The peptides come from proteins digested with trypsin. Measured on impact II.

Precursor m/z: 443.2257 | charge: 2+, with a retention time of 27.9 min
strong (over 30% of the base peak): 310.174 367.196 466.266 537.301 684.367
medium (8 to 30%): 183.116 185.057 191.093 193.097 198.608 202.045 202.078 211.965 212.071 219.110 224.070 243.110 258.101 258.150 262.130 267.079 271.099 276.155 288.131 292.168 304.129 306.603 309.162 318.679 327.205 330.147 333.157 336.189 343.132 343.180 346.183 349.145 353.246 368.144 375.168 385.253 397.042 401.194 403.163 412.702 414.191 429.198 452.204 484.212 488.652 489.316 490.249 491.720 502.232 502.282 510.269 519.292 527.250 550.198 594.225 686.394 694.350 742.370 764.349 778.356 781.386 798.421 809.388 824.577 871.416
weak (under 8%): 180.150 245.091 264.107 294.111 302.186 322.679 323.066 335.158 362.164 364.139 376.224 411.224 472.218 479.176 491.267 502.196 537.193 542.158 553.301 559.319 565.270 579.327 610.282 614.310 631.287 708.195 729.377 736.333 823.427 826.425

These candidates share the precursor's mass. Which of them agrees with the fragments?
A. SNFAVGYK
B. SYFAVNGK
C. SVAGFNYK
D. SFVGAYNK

Option A. Matched ions (b and y): 7 for A, 1 for B, 3 for C and 1 for D.

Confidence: 99%
Fragment matches: 185.06: b2-NH3+ | 310.17: y2+ | 349.15: b3+ | 367.20: y3+ | 403.16: b4-NH3+ | 466.27: y4+ | 502.23: b5-NH3+ | 537.30: y5+ | 684.37: y6+ | 781.39: y7-NH3+ | 798.42: y7+